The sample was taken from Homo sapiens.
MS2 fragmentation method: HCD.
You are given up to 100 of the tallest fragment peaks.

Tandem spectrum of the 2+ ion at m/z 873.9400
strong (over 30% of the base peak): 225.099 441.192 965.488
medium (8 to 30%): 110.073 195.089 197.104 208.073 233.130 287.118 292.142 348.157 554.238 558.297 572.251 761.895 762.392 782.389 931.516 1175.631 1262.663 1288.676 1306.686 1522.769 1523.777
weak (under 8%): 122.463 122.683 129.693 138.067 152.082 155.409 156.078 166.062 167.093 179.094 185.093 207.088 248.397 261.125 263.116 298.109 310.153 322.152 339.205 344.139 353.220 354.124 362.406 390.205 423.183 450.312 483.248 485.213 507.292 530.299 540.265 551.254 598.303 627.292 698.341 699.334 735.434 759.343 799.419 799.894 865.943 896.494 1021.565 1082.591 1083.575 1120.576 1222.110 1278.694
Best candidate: SHPYSPLPGLASVPGHM, very strong
Elemental formula: C79H119N21O22S
Monoisotopic mass: 1745.8559 Da
Share of listed intensity explained: 83%
Species: Homo sapiens
Order taken from the database: S1-H2, P6-L7, P8-L10
Peak annotations:
imm. H	110.07
int. GH-CO	167.09
int. SP	185.09
int. GH	195.09
a2	197.10
b2-H2O	207.09
b2	225.10
int. PY-CO	233.13
int. PY	261.13
y2	287.12
int. PGH	292.14
b3	322.15
int. PGLA	339.21
y3	344.14
int. PYS	348.16
y4-H2O	423.18
y4	441.19
y10^2	483.25
b4	485.21
y5	540.27
b5-H2O	554.24
int. PYSPL	558.30
b5	572.25
y6	627.29
y7	698.34
y15^2	761.90
y15^2 13C	762.39
b7	782.39
b16^2	799.42
y10	965.49
b11	1120.58
y12	1175.63
y13	1262.66
a13	1278.69
b13-H2O	1288.68
b13	1306.69
y15	1522.77
y15 13C	1523.78